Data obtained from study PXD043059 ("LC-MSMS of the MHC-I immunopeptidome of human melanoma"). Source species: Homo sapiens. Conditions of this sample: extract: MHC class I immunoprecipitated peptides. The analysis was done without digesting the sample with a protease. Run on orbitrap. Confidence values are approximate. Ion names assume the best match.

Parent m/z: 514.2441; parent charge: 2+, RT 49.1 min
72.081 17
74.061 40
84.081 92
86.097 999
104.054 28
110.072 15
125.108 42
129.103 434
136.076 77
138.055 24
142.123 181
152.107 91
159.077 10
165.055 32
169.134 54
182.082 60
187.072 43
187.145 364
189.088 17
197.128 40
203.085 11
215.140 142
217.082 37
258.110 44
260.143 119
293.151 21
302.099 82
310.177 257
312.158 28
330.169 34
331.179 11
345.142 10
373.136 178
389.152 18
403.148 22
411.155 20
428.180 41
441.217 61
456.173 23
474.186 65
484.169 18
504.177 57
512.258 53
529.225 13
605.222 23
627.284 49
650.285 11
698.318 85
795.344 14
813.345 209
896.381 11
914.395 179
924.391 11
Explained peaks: y1 +Y at 182.082; y2 +K at 310.177; y3 +M at 441.217; y4 +A at 512.258; y5 +D at 627.284; y6 +A at 698.318; y7 +D at 813.345; y8 +T at 914.395; b2 +LT at 215.140; b3 +D at 330.169; y2-NH3 at 293.151; y7-H2O at 795.344; y8-H2O at 896.381; b2-H2O at 197.128; b3-H2O at 312.158; a2 at 187.145; internal-DA-CO at 159.077; internal-DA at 187.072; internal-TD-CO at 189.088; internal-AM at 203.085; internal-TD at 217.082; internal-ADA at 258.110; internal-MK at 260.143; internal-DAD at 302.099; internal-AMK at 331.179; internal-DADA at 373.136; internal-ADAM at 389.152; internal-TDAD at 403.148; T immonium at 74.061; K-NH3 immonium at 84.081; L/I immonium at 86.097; M immonium at 104.054; Y immonium at 136.076
Hits:
* LTDADAMKY | very strong, 99%
Modified residues: none | Chemical formula: C44H70N10O16S | Calculated monoisotopic mass: 1026.4692 Da | Cleavages seen: 8 of 8 | Protein match: ATP synthase F(1) complex subunit alpha, mitochondrial (ATP5F1A, P25705) | Organism: Homo sapiens